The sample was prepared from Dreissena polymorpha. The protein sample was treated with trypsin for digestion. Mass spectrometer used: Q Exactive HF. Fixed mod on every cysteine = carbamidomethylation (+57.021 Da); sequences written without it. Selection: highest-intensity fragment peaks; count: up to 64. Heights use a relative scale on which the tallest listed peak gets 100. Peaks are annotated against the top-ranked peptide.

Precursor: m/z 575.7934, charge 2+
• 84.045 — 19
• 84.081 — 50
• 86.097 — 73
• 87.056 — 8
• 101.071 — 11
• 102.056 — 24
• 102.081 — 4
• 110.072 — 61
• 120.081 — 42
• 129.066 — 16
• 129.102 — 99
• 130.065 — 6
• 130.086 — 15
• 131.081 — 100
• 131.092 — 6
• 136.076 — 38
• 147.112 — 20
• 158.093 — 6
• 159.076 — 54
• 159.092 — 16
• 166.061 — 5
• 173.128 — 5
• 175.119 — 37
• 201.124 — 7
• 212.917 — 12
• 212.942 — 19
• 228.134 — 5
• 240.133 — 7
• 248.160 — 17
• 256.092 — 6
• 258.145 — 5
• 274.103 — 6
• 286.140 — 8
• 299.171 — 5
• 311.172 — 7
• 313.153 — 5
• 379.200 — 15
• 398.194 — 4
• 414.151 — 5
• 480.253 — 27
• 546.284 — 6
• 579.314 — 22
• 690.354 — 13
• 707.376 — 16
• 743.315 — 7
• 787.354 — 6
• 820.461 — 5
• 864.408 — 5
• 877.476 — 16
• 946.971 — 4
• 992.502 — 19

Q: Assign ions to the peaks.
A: 147.112: y1; 248.160: y2; 379.200: y3; 480.253: y4; 579.314: y5; 707.376: y6; 820.461: y7; 877.476: y8; 992.502: y9; 159.076: b2; 274.103: b3; 129.102: y1-H2O; 130.086: y1-NH3; 690.354: y6-NH3; 256.092: b3-H2O; 131.081: a2; 173.128: VT-CO internal; 201.124: VT internal; 228.134: QV internal; 286.140: DGL internal; 299.171: GLQ internal; 84.045: Q-NH3 immonium; 84.081: K-NH3 immonium; 86.097: L/I immonium; 101.071: Q immonium

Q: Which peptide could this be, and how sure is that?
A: SADGLQVTMTK, confident

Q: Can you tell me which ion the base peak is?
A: At m/z 131.081: a2, corresponding to the first 2 residues (SA), charge 1+, minus CO.

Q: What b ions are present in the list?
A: b2 and b3.

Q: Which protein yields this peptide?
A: Uncharacterized protein (DPMN_029098, A0A9D4LVV3), residues 38 to 48.